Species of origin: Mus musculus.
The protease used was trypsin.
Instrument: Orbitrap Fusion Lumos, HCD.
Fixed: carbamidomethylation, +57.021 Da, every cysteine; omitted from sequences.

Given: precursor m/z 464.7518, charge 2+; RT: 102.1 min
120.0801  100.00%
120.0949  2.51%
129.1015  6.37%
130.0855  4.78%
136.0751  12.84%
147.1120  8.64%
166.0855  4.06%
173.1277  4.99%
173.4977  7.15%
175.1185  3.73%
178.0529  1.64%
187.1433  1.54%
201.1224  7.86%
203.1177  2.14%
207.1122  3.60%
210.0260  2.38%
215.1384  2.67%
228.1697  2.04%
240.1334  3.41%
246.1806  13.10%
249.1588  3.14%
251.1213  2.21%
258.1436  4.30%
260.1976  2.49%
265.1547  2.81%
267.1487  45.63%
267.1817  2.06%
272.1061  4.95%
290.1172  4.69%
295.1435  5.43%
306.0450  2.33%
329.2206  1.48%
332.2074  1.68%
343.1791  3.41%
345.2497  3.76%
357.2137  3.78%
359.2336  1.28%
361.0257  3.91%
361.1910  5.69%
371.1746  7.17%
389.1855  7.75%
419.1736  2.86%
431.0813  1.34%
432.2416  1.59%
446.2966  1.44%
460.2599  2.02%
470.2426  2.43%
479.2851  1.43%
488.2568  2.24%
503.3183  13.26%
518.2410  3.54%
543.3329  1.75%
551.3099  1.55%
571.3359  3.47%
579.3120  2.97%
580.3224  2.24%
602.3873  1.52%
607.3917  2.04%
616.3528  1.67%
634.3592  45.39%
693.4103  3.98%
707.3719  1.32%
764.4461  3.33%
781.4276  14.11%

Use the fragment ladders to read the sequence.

Since the precursor at m/z 464.7518 has charge 2+, its neutral mass is 927.489 Da.

The y-ion series, read from the C-terminus, with a start of 19.018 (water plus a proton):
y1 147.1120: +128.0942 = K
y2 246.1806: +99.0686 = V
y3 345.2497: +99.0691 = V
y4 446.2966: +101.0469 = T
y5 503.3183: +57.0217 = G
y6 634.3592: +131.0409 = M
y7 781.4276: +147.0684 = F
What is left from the last y ion to MH+: 147.07 = F

The matching sequence is FFMGTVVK, which has a calculated mass of 927.489 Da.

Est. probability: 99%
Fragment annotation: 120.0801 immonium F | 129.1015 y1-H2O | 130.0855 y1-NH3 | 147.1120 y1 | 173.1277 int TV-CO | 201.1224 int TV | 215.1384 y4-NH3^2 | 228.1697 y2-H2O | 240.1334 int GTV-H2O | 246.1806 y2 | 258.1436 int GTV | 267.1487 a2 | 272.1061 int MGT-H2O | 290.1172 int MGT | 295.1435 b2 | 345.2497 y3 | 357.2137 int GTVV | 389.1855 int MGTV | 446.2966 y4 | 503.3183 y5 | 616.3528 y6-H2O | 634.3592 y6 | 781.4276 y7